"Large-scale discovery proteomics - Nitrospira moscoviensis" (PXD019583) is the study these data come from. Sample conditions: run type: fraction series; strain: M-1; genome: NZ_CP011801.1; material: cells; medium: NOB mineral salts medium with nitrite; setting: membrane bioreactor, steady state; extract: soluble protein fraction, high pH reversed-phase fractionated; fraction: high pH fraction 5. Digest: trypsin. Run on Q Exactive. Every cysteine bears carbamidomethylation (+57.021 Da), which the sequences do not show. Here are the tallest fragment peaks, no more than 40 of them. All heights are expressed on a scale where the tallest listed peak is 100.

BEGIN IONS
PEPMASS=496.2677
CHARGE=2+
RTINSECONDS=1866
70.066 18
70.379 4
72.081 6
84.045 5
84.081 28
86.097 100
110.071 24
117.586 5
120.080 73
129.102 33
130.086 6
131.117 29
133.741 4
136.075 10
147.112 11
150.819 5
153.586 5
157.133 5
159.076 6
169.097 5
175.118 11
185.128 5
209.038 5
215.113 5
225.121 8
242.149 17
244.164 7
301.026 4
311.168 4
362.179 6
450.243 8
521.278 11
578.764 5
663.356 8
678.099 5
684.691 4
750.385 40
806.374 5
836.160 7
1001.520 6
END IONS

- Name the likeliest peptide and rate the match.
  LQSAAAAFGR - firm

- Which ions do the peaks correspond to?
  y1 = 175.118; y4 = 450.243; y5 = 521.278; y7 = 663.356; y8 = 750.385; b2 = 242.149; y2-NH3 = 215.113; y3-NH3 = 362.179; b2-NH3 = 225.121; b3-H2O = 311.168; internal SA = 159.076; imm. Q-NH3 = 84.045; imm. L/I = 86.097; imm. F = 120.080